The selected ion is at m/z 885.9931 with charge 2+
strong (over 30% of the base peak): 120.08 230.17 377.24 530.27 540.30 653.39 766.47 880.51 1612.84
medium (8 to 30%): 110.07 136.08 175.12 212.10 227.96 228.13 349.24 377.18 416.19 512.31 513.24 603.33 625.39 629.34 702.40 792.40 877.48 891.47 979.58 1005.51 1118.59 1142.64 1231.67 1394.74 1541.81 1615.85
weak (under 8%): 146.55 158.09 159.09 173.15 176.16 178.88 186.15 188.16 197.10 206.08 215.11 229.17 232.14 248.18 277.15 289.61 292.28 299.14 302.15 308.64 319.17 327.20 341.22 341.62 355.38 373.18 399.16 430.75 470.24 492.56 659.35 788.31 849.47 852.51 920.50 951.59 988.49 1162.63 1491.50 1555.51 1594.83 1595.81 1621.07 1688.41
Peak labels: immonium F (120.08), immonium Y (136.08), y1-NH3 (158.09), y1 (175.12), int PN (212.10), y2-NH3 (215.11), int IN (228.13), intact tag (230.17), y2 (232.14), int YL (277.15), int PNS (299.14), y3-NH3 (302.15), y3 (319.17), int INV (327.20), int LIN (341.22), a1 (349.24), int NVY (377.18), b1 (377.24), y4-NH3 (416.19), a2 (512.31), y5-NH3 (513.24), y5 (530.27), b2 (540.30), a3 (625.39), y6 (629.34), b3 (653.39), b4 (766.47), y7 (792.40), a5 (852.51), precursor-NH3^2 (877.48), b5 (880.51), y8 (891.47), a6 (951.59), b6 (979.58), y9-NH3 (988.49), y9 (1005.51), y10 (1118.59), b7 (1142.64), y11 (1231.67), y12 (1394.74)
Best hit: [TMT6plex]-FYLINVYVPNSGR
Assignment confidence: very strong
Could also be: none found
Modifications: a TMT 6/10/11-plex tag on the N-terminus; From protein: Recombination repair protein 1 (Rrp1, P27864); Residues: 527-539; Observed mass: 1769.972 Da

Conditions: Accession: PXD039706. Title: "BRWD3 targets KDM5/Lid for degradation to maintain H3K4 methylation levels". Organism: Drosophila melanogaster. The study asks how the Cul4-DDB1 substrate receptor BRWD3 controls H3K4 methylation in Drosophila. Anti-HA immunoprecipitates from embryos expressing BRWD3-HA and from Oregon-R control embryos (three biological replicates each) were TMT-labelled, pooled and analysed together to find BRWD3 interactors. Conditions of this sample: material: embryos; time: 18-24 h after egg laying; extract: anti-HA immunoprecipitation; mixed conditions: BRWD3-HA IP and Oregon-R control IP, 3 replicates each. The digesting enzyme was trypsin. The fragmentation method was HCD, and the measurements were made on Orbitrap Fusion.